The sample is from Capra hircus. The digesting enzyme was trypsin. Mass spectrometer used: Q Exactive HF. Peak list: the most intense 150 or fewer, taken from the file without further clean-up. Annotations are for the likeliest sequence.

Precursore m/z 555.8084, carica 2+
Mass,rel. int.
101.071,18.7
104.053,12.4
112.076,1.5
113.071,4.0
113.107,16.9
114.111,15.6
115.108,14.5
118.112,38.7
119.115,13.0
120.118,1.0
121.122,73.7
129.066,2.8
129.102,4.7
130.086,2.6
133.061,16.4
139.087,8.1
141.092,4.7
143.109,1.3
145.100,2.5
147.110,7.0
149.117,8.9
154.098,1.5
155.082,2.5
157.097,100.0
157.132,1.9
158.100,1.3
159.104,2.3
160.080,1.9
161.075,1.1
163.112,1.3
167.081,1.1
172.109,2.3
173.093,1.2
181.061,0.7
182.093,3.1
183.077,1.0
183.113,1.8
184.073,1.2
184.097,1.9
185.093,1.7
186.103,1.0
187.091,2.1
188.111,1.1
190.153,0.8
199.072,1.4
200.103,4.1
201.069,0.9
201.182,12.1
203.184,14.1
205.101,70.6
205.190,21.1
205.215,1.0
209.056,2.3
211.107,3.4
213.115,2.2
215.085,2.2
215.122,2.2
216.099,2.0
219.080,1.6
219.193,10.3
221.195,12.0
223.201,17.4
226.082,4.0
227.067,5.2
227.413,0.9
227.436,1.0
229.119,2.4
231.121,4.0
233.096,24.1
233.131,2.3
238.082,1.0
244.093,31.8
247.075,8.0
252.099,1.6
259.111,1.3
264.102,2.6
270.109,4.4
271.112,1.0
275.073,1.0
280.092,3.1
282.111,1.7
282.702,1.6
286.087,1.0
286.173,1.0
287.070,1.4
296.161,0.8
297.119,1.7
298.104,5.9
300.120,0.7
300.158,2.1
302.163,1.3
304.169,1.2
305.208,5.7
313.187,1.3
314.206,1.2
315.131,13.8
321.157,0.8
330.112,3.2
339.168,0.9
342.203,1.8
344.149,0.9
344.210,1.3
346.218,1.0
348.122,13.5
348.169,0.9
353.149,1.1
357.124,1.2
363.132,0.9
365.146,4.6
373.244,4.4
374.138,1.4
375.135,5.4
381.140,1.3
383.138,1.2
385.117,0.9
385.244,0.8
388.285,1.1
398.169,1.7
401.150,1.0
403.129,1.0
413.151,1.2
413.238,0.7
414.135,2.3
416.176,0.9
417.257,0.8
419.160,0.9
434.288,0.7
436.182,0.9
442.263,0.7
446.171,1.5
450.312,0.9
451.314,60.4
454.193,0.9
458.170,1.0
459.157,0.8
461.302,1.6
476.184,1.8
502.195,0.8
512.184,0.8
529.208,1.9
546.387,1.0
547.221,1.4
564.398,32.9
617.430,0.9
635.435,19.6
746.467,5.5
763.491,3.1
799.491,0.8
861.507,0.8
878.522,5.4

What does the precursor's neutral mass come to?
1109.602 Da; that is (m/z − 1.00728) times 2.

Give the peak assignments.
immonium Q = 101.071; immonium M = 104.053; tag reporter = 113.107; tag reporter = 114.111; tag reporter = 115.108; tag reporter = 118.112; tag reporter = 119.115; tag reporter = 120.118; tag reporter = 121.122; a(2) = 205.101; b(2)-18 = 215.085; b(2) = 233.096; int QAL = 313.187; int DQA = 315.131; b(3)-18 = 330.112; b(3) = 348.122; y(1)-17 = 434.288; int MDQA = 446.171; y(1) = 451.314; b(4)-18 = 458.170; b(4)-17 = 459.157; b(4) = 476.184; b(5)-18 = 529.208; y(2)-18 = 546.387; b(5) = 547.221; y(2) = 564.398; y(3)-18 = 617.430; y(3) = 635.435; y(4)-17 = 746.467; y(4) = 763.491; y(5)-17 = 861.507; y(5) = 878.522

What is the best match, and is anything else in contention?
TMDQALK[iTRAQ8plex], 95%

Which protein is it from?
Tropomyosin alpha-4 chain (TPM2, A0A8C2P9W8), residues 336 to 342.

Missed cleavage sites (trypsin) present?
It has none.

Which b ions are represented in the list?
b2, b3, b4 and b5.